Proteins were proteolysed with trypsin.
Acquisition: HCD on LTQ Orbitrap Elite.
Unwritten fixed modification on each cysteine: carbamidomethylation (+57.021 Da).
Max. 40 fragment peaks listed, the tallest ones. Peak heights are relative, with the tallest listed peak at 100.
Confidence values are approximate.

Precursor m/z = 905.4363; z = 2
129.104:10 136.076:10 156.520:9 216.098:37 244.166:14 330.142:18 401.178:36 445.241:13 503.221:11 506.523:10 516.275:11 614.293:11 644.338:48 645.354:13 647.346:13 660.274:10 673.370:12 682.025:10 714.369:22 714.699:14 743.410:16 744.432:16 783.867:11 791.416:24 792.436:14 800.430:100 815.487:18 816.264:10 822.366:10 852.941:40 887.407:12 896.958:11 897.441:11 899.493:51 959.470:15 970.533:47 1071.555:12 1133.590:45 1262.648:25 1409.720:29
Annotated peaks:
| m/z | ion |
|---|---|
| 800.43 | y9+ |
| 899.49 | y10+ |
| 644.34 | y7+ |
| 970.53 | y11+ |
| 1133.59 | y12+ |
| 216.10 | b2+ |
| 401.18 | b4+ |
| 1409.72 | y14+ |
| 1262.65 | y13+ |
| 330.14 | b3+ |
| 743.41 | y8+ |
| 244.17 | y2+ |
| 445.24 | y4+ |
| 516.28 | y5+ |
| 136.08 | immonium Y |
| 129.10 | y1-H2O+ |
Best hit: TNNAFEYAVGVGAASNPK
Assignment confidence: probable, 90%
Modifications: none | Chemical formula: C79H120N22O27 | Intensity explained: 60% | Measured neutral mass: 1808.858 Da